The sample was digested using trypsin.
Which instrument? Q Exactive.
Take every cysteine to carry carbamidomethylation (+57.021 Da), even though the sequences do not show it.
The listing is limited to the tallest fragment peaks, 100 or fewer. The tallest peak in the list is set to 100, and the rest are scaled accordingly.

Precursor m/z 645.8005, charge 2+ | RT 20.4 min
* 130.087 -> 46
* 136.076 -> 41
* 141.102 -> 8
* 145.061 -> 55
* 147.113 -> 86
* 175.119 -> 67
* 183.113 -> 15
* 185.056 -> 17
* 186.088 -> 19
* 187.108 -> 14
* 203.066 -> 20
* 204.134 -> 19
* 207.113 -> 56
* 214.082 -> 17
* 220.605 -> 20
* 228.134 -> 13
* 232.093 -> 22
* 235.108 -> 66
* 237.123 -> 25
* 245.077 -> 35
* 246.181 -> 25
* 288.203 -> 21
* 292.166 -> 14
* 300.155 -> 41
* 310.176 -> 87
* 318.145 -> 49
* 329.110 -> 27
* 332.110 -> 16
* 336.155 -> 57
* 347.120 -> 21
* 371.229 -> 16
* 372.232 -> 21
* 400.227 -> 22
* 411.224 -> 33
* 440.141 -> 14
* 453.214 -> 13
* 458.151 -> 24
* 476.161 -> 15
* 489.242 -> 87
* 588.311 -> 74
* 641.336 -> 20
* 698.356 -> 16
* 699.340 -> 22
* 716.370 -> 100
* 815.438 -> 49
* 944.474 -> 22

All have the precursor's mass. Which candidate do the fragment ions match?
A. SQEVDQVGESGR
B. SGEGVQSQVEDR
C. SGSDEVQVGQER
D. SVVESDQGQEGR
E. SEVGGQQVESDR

Chosen: C (SGSDEVQVGQER). Counting the matched b and y ions gives 1 for A, 2 for B, 10 for C, 3 for D and 1 for E.

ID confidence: high
Explained peaks: 145.061 is b2, 175.119 is y1, 214.082 is b3-H2O, 232.093 is b3, 329.110 is b4-H2O, 332.110 is internal-SDE, 347.120 is b4, 458.151 is b5-H2O, 476.161 is b5, 489.242 is y4, 588.311 is y5, 698.356 is y6-H2O, 699.340 is y6-NH3, 716.370 is y6, 815.438 is y7, 944.474 is y8